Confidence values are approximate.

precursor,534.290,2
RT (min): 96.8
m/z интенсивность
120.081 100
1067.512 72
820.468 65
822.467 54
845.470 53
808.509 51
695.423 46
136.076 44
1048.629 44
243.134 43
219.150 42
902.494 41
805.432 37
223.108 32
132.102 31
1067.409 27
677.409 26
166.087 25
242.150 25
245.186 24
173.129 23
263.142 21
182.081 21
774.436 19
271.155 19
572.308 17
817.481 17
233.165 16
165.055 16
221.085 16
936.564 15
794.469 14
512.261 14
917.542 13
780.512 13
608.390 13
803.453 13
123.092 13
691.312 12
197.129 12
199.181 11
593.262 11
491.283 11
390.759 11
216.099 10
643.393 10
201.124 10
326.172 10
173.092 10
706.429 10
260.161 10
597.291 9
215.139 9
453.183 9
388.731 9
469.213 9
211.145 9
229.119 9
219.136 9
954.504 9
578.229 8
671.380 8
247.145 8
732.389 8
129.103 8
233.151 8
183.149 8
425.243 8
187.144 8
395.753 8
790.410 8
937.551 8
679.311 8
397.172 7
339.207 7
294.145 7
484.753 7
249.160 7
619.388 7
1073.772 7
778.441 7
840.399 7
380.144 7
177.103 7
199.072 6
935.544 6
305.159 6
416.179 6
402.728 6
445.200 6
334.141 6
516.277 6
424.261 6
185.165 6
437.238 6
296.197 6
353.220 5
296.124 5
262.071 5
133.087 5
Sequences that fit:
  LPRYIMAGF, secure
Modified residues: none | Monoisotopic mass: 1066.5634 Da | Share of listed intensity explained: 22% | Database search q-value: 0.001 | Order not fixed by the main ion series: L1-P2, R3-I5
Assignments:
m/z 120.081: immonium F
m/z 136.076: immonium Y
m/z 166.087: y1
m/z 183.149: a2
m/z 211.145: b2
m/z 223.108: y2
m/z 294.145: y3
m/z 643.393: b5
m/z 732.389: int PRYIMA
m/z 774.436: b6
m/z 817.481: a7
m/z 845.470: b7
m/z 902.494: b8

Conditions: The sample comes from Homo sapiens. Conditions of this sample: material: primary tumor tissue (colon); clinical group: colorectal adenocarcinoma; extract: HLA class I peptides (W6/32 immunoprecipitation). The peptides were analyzed without enzymatic digestion. These spectra were measured on Orbitrap Ascend.